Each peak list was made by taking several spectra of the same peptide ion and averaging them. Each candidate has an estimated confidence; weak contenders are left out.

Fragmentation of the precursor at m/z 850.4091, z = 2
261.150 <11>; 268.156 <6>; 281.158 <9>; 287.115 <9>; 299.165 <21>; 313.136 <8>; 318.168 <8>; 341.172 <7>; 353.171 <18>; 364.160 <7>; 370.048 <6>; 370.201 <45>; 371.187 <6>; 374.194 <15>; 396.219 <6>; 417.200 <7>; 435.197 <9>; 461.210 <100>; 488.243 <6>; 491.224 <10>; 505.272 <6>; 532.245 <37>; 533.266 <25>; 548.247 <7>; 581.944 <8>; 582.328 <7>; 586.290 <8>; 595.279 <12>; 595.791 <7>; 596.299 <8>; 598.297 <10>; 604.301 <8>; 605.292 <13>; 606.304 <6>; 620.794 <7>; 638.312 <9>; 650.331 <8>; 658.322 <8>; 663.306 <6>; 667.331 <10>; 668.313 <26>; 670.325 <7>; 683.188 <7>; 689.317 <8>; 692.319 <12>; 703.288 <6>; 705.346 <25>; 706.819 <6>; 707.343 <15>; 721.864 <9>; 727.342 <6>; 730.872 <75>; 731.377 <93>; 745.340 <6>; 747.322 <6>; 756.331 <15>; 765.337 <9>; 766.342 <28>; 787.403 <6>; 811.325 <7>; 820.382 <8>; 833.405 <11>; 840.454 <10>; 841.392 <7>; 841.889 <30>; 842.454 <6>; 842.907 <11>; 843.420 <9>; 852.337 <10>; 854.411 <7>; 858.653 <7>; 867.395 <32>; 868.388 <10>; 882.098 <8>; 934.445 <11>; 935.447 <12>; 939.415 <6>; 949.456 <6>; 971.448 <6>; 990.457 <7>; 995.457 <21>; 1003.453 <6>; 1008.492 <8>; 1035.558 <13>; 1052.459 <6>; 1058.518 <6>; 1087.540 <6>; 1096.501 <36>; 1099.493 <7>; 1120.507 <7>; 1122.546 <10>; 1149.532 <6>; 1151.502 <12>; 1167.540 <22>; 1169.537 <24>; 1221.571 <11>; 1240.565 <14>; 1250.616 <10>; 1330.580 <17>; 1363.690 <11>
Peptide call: GIQAYATQTSFAPGC(+57.02)K
Estimated probability: 99%
Close rivals: n/a
Modifications: carbamidomethylation on C15 | Formula: C74H114N20O24S | Calculated mass: 1698.8036 Da
Ions assigned: 281.158 b3-H2O; 299.165 b3; 353.171 b4-NH3; 364.160 y3; 370.201 b4; 461.210 y4; 505.272 a5; 532.245 y5; 533.266 b5; 586.290 b6-H2O; 604.301 b6; 692.319 y13-H2O²⁺; 705.346 b7; 756.331 y14-H2O²⁺; 765.337 y14²⁺; 766.342 y7; 833.405 b8; 841.392 p-H2O²⁺; 841.889 p-NH3²⁺; 867.395 y8; 868.388 y8+i; 934.445 b9; 935.447 b9+i; 995.457 y9; 1003.453 b10-H2O; 1096.501 y10; 1149.532 y11-H2O; 1151.502 b11-NH3; 1167.540 y11; 1221.571 b12-H2O; 1330.580 y12

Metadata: Species sampled: Zea mays. The fragmentation method was CID.